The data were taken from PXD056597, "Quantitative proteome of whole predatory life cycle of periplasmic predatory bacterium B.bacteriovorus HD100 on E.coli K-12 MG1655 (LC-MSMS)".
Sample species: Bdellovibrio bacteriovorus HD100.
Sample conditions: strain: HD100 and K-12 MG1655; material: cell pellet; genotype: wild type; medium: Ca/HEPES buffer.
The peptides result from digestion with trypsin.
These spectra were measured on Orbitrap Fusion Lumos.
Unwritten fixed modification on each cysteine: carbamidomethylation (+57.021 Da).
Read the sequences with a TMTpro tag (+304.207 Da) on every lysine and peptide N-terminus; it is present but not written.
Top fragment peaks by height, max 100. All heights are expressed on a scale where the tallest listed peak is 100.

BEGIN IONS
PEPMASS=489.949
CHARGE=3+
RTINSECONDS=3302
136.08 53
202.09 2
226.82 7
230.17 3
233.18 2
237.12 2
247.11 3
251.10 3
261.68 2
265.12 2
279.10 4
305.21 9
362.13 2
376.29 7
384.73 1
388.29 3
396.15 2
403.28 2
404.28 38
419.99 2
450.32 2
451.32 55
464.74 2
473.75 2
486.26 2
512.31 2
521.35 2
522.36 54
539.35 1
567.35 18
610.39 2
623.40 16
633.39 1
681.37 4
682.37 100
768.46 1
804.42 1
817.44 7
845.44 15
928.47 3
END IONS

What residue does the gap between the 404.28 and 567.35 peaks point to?
That is a gap of 163.07, so it matches tyrosine (Y) (residue mass 163.06).

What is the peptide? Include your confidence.
VYDYTAK, 99%

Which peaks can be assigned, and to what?
682.37: b3
451.32: y1
522.36: y2
136.08: Y immonium
404.28: b1
567.35: b2
623.40: y3
845.44: b4
305.21: tag ion
376.29: a1
817.44: a4
279.10: int. YD
928.47: b5-18
251.10: int. YD-28
247.11: int. YT-18
261.68: y2(2+)
265.12: int. YT
237.12: int. YT-28
768.46: y4-18
384.73: y4-18(2+)
539.35: a2

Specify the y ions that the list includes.
y1, y2 and y3.

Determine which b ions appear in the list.
b1, b2, b3 and b4.

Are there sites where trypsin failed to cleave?
None were missed.